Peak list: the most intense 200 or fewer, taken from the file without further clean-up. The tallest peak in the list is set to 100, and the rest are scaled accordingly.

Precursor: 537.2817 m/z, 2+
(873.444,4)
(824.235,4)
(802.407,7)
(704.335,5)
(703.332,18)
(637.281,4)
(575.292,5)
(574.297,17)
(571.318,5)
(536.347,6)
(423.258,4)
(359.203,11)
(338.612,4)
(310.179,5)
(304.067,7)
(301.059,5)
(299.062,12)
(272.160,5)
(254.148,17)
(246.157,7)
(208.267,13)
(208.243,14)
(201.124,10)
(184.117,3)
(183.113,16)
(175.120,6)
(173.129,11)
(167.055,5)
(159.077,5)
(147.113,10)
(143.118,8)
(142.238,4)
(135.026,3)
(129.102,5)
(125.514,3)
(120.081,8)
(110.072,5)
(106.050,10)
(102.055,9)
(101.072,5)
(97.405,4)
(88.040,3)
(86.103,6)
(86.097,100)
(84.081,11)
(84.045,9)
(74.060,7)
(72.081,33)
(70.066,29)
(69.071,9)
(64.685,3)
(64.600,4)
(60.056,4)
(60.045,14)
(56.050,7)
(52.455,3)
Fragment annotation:
| m/z | ion |
|---|---|
| 60.045 | imm. S |
| 70.066 | imm. P |
| 72.081 | imm. V |
| 84.045 | imm. E-H2O |
| 86.097 | imm. L/I |
| 101.072 | imm. Q |
| 102.055 | imm. E |
| 159.077 | internal SA |
| 173.129 | a2 |
| 175.120 | y1 |
| 183.113 | b2-H2O |
| 184.117 | b2-H2O iso1 |
| 201.124 | b2 |
| 254.148 | b3-H2O |
| 272.160 | b3 |
| 359.203 | y3 |
| 574.297 | y5 |
| 703.332 | y6 |
| 704.335 | y6 iso1 |
| 802.407 | y7 |
| 873.444 | y8 |
Peptide matches:
1. ISAVESQPSR - 99%
Monoisotopic mass: 1072.5513 Da | Precursor error: -2.3 ppm | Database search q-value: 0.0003 | Protein: Protein PRRC2C (PRRC2C, Q9Y520) | Organism: Homo sapiens | Observed mass: 1072.549 Da

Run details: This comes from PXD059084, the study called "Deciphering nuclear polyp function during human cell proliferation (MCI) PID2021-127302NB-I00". The sample was obtained from Homo sapiens. Recorded for this sample: material: kidney cell line; extract: streptavidin pull-down of biotinylated proteins. Cleaved with trypsin. Acquired on Q Exactive HF.